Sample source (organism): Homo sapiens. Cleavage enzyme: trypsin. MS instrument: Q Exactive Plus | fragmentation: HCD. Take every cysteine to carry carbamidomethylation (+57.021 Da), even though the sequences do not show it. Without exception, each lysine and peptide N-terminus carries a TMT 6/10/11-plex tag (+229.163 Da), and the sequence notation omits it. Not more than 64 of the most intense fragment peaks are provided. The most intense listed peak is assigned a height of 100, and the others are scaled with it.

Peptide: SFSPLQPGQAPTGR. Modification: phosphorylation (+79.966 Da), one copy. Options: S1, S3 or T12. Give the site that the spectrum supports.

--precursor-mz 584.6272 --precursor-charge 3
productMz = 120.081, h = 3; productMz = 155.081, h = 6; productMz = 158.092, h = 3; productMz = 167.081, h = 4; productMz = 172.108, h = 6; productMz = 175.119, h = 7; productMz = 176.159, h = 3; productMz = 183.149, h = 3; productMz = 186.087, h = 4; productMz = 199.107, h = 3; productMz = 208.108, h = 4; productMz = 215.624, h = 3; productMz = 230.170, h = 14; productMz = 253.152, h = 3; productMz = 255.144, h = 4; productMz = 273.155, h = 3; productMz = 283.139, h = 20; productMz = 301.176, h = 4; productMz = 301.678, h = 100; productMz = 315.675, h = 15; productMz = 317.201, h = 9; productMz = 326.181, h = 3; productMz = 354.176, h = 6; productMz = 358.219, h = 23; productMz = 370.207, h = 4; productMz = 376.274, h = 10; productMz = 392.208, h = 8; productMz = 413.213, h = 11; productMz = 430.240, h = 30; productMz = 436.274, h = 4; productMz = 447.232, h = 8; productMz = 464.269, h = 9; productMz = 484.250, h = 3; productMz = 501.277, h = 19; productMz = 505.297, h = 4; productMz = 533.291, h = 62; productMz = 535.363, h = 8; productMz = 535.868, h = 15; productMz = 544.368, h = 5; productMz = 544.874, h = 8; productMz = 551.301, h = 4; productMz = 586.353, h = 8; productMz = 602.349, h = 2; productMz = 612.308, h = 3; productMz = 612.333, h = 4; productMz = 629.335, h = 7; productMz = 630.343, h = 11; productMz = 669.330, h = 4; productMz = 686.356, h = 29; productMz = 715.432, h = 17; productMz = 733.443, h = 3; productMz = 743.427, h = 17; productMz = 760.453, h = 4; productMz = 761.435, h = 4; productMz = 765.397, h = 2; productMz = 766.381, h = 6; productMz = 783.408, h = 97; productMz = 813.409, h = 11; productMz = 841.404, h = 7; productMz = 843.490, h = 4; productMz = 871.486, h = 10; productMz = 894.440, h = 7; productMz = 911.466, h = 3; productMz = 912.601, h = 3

SFS(ph)PLQPGQAPTGR, with S3 as the site. A modification at S3 accounts for b_1 at 317.201 and b_2 at 464.269, whereas one at S1 does not. y_4 at 430.240, y_7 at 686.356 and y_8 at 783.408 will fit S3 but will not fit T12.

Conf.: high
Fragment matches:
- immonium F, 120.081
- int PG, 155.081
- y_1-NH3, 158.092
- y_1, 175.119
- int GQ, 186.087
- int PT, 199.107
- y_4^2, 215.624
- tag ion, 230.170
- int QPG, 283.139
- b_1, 317.201
- int PGQA, 354.176
- y_8^2, 392.208
- y_4-NH3, 413.213
- y_4, 430.240
- a_2, 436.274
- y_9-H2O^2, 447.232
- b_2, 464.269
- y_5-NH3, 484.250
- y_5, 501.277
- b_3-H3PO4, 533.291
- y_6-NH3, 612.308
- y_6, 629.335
- b_4-H3PO4, 630.343
- y_7-NH3, 669.330
- y_7, 686.356
- b_5-H3PO4, 743.427
- y_8-H2O, 765.397
- y_8-NH3, 766.381
- y_8, 783.408
- a_5, 813.409
- b_5, 841.404
- b_6-H3PO4, 871.486
- y_9-NH3, 894.440
- y_9, 911.466